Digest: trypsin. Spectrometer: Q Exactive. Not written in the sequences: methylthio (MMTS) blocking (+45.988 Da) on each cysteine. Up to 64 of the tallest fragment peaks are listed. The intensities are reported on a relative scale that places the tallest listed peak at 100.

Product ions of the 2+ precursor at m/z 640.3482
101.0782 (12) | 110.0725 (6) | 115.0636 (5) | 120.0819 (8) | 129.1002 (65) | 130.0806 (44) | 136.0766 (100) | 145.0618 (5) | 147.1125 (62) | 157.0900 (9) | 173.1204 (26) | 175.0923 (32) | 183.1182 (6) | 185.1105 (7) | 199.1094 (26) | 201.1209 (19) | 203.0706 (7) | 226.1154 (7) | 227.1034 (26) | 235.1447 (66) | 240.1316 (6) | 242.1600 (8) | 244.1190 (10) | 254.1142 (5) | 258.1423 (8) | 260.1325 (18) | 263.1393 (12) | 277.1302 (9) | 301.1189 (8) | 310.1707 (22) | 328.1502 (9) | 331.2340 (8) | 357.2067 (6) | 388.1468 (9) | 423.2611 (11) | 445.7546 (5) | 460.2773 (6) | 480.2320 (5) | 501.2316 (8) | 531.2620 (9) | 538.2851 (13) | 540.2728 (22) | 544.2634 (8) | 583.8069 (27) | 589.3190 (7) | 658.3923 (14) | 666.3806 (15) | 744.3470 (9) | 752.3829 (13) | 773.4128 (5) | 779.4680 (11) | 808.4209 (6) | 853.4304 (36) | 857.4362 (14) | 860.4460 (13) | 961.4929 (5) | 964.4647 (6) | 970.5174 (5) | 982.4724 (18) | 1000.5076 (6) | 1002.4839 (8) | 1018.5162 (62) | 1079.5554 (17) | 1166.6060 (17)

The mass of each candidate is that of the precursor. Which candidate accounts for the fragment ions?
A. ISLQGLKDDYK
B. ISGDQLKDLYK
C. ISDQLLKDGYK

The answer is B, ISGDQLKDLYK.

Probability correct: 0.99
Ion assignments: y1 147.1125 | y2 310.1707 | y3 423.2611 | y4 538.2851 | y5 666.3806 | y6 779.4680 | y9 1079.5554 | y10 1166.6060 | y10²⁺ 583.8069 | b2 201.1209 | b3 258.1423 | b5 501.2316 | b8 857.4362 | b9 970.5174 | y1-H2O 129.1002 | y7-NH3²⁺ 445.7546 | b3-H2O 240.1316 | internal SGDQ 388.1468 | imm. Y 136.0766
Another precursor seems to contribute: DSPETYEEALK (2+, m/z 641.30): y3 331.2340 | y4 460.2773 | y5 589.3190 | y6 752.3829 | y7 853.4304 | y8 982.4724